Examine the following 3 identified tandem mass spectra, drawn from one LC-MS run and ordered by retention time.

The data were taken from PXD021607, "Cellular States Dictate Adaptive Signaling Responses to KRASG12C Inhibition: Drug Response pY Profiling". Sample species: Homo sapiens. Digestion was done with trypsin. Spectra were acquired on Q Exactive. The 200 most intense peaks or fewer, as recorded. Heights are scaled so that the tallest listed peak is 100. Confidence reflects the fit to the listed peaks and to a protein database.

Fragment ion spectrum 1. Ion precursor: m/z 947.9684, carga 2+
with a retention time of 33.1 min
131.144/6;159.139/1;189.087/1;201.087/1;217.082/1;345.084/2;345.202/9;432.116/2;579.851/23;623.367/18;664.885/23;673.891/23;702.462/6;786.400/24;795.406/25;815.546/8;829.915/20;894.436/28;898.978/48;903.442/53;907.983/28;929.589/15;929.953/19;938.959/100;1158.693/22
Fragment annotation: b1 345.202 | b2 702.462 | b3 815.546 | b4 929.589 | b6 1158.693 | b6^2 579.851 | b7^2 623.367 | b8^2 673.891 | b9^2 795.406 | b11^2 903.442 | y2-H2O 201.087 | b8-H2O^2 664.885 | b9-H2O^2 786.400 | b10-H2O^2 829.915 | b11-H2O^2 894.436 | prec-H3PO4^2 898.978 | prec-H2O^2 938.959 | int(ST) 189.087 | int(SE) 217.082 | int(TY(+79.97)) 345.084 | int(STY(+79.97)) 432.116 | tag reporter 131.144
Call: (+229.16)-DK(+229.16)LNTQSTY(+79.97)SEA - highly likely, 90%; alternatively (+229.16)-DK(+229.16)LNTQST(+79.97)YSEA - less likely, 5%
Positional isomers that this scan does not fully resolve.

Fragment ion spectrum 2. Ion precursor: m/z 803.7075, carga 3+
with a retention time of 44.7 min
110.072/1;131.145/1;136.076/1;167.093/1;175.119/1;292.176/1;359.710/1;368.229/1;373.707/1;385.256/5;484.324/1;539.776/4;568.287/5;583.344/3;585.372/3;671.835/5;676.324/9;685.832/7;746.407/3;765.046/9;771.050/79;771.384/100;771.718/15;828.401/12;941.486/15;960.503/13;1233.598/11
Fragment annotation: y1 175.119 | y3 385.256 | y4 484.324 | y5 585.372 | y6 828.401 | y7 941.486 | y8^2 539.776 | y9^2 568.287 | y11^2 676.324 | y3-NH3 368.229 | b4-H3PO4 583.344 | b4-H3PO4^2 292.176 | b5-H3PO4 746.407 | b5-H3PO4^2 373.707 | b7-H3PO4 960.503 | b10-H3PO4 1233.598 | b11-H3PO4^2 685.832 | prec-H3PO4^3 771.050 | H immonium 110.072 | Y immonium 136.076 | tag reporter 131.145 | prec-H3PO4^3 13C 771.384 | prec-H3PO4^3 13C2 771.718
Call: (+42.01)-S(+79.97)GGK(+229.16)YVDSEGHLY(+79.97)TVPIR - almost certain, 99%

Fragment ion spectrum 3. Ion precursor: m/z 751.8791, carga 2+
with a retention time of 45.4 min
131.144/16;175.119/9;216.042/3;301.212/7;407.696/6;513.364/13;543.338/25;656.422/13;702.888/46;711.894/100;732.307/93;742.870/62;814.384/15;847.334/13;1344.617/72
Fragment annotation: y1 175.119 | y5 732.307 | y6 847.334 | b1 301.212 | b3 543.338 | b4 656.422 | prec-H3PO4^2 702.888 | prec-H2O^2 742.870 | Y(ph) immonium 216.042 | tag reporter 131.144
Call: (+229.16)-ALELDSNLY(+79.97)R - almost certain, 99%